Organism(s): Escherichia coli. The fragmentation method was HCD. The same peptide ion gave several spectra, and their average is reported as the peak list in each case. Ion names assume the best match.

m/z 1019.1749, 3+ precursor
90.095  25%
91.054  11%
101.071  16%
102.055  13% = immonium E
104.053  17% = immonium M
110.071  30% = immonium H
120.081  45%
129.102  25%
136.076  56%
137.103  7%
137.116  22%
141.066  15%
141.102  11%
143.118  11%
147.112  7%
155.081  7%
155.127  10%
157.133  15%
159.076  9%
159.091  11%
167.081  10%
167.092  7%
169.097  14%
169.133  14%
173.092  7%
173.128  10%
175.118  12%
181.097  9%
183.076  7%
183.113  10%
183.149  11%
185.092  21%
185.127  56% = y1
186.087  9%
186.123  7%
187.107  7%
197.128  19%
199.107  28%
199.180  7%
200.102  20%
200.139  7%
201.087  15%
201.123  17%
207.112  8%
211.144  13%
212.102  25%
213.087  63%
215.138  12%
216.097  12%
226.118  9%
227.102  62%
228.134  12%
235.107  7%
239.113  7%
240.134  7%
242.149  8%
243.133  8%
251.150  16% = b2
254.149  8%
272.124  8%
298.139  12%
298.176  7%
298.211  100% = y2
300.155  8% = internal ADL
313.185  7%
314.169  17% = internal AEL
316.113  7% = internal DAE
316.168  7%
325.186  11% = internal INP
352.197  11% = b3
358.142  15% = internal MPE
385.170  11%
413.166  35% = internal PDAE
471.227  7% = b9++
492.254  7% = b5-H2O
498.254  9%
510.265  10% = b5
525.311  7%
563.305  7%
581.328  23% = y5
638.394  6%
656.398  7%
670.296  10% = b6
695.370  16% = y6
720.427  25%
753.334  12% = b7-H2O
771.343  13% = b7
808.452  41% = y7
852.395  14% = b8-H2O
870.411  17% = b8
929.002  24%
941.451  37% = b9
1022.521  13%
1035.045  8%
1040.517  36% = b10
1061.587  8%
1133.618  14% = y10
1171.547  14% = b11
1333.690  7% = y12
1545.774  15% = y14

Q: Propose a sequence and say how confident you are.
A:
1. IHTSAC[Carbamidomethyl]TVAVMPELPDAELPDINPADLR[Label:13C(6)15N(4)] 99%